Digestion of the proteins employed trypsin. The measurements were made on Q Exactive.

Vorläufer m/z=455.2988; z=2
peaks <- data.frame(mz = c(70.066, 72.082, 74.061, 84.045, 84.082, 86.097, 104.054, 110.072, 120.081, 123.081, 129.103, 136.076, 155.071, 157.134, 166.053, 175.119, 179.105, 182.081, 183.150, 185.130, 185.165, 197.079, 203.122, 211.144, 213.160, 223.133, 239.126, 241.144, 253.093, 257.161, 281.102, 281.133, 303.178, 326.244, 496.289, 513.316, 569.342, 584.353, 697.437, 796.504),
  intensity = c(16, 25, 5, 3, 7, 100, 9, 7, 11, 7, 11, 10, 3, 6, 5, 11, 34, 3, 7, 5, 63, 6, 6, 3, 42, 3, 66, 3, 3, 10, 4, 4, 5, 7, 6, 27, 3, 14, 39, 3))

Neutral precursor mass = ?
908.583 Da, from (m/z − 1.00728) × 2.

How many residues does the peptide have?
9 amino acid residues.

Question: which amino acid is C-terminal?
It is arginine (R).

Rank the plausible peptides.
* IVLAPIGAR	almost certain, 99%

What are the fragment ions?
m/z 70.07: immonium P
m/z 72.08: immonium V
m/z 86.10: immonium L/I
m/z 157.13: internal-LA-CO
m/z 175.12: y1
m/z 183.15: internal-PI-CO
m/z 185.13: internal-LA
m/z 185.17: a2
m/z 211.14: internal-PI
m/z 213.16: b2
m/z 257.16: y5 2+
m/z 303.18: y3
m/z 326.24: b3
m/z 496.29: y5-NH3
m/z 513.32: y5
m/z 584.35: y6
m/z 697.44: y7
m/z 796.50: y8

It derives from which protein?
Uncharacterized protein (NITMOv2_1145, A0A0K2G9C9), residues 15 to 23.

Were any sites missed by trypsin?
Zero missed sites.